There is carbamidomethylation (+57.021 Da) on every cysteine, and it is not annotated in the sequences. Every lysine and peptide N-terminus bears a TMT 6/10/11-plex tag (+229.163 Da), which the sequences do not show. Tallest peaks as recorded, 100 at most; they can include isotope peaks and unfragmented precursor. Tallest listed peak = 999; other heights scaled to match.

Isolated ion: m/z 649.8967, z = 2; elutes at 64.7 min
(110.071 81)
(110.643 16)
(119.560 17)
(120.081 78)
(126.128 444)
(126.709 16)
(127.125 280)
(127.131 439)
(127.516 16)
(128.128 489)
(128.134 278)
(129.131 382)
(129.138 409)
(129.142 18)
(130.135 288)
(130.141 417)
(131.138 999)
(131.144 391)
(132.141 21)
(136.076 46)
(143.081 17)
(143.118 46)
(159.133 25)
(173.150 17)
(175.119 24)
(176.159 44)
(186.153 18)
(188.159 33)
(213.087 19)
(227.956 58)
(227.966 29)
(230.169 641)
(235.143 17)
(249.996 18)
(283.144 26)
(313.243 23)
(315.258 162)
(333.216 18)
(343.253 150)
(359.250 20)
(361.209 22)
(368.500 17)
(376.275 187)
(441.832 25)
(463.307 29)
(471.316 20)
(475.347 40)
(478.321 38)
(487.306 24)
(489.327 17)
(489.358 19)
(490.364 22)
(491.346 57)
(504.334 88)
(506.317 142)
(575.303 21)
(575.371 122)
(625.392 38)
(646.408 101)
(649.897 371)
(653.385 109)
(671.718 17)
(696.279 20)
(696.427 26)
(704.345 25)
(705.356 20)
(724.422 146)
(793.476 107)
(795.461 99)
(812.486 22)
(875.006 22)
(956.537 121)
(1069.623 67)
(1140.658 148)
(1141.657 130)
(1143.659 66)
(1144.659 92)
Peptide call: LYFAAQK
How sure: 0.99
PTMs: only the fixed ones | Intensity explained: 84% | Bond coverage: 6 of 6
Matched peaks: tag reporter = 131.138 | tag ion = 230.169 | tag reporter = 128.128 | tag reporter = 126.128 | tag reporter = 127.131 | tag reporter = 130.141 | tag reporter = 129.138 | tag reporter = 131.144 | tag reporter = 129.131 | precursor^2 = 649.897 | tag reporter = 130.135 | tag reporter = 127.125 | tag reporter = 128.134 | y(1) = 376.275 | a(1) = 315.258 | b(1) = 343.253 | b(4) = 724.422 | b(2) = 506.317 | y(3) = 575.371 | y(6) = 956.537 | b(3) = 653.385 | y(5) = 793.476 | y(4) = 646.408 | b(5) = 795.461 | y(2) = 504.334 | imm F = 120.081 | imm Y = 136.076 | a(2) = 478.321 | a(3) = 625.392 | a(4) = 696.427 | y(2)-NH3 = 487.306 | tag reporter iso1 = 132.141 | y(1)-NH3 = 359.250 | tag reporter = 129.142 | internal AA = 143.081

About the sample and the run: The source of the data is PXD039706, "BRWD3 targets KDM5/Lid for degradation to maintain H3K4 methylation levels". The sample was prepared from Drosophila melanogaster. Sample details: material: embryos; time: 18-24 h after egg laying; extract: anti-HA immunoprecipitation; mixed conditions: BRWD3-HA IP and Oregon-R control IP, 3 replicates each. Digestion was done with trypsin. For these measurements the instrument was Orbitrap Fusion and fragmentation was done by HCD.